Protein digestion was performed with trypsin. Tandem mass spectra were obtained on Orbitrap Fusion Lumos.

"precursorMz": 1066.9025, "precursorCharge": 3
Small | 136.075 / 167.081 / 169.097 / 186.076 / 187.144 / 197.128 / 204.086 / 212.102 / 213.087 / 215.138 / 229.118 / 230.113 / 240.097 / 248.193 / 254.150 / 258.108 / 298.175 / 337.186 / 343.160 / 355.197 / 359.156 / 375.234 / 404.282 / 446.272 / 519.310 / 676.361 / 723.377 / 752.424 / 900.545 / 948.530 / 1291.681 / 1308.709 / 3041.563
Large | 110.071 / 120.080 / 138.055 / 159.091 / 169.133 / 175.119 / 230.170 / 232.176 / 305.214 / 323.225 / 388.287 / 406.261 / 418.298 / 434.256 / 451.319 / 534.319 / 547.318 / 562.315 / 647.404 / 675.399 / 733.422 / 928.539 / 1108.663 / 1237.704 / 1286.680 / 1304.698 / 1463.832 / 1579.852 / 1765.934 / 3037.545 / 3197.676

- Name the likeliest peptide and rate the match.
  (+304.21)-EQLGPVTQEFWDNLEK(+304.21)ETASLR (99%)

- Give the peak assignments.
  175.119 (y1), 375.234 (y3), 446.272 (y4), 547.318 (y5), 676.361 (y6), 1108.663 (y7), 1237.704 (y8), 1579.852 (y11), 1765.934 (y12), 434.256 (b1), 562.315 (b2), 675.399 (b3), 928.539 (b6), 1286.680 (b9), 406.261 (a1), 534.319 (a2), 647.404 (a3), 900.545 (a6), 169.133 (int PV-28), 197.128 (int PV), 212.102 (int TQ-18), 230.113 (int TQ), 240.097 (int QE-18), 254.150 (int GPV), 258.108 (int QE), 298.175 (int PVT), 343.160 (int DNL), 355.197 (int GPVT), 359.156 (int TQE), 120.080 (imm. F), 159.091 (imm. W), 305.214 (cleaved tag)

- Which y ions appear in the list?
  y1, y3, y4, y5, y6, y7, y8, y11 and y12.

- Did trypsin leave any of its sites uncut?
  Count: 1. Location: after K16.

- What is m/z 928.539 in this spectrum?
  You are looking at b6 at m/z 928.539, which corresponds to the first 6 residues (EQLGPV), charge 1+.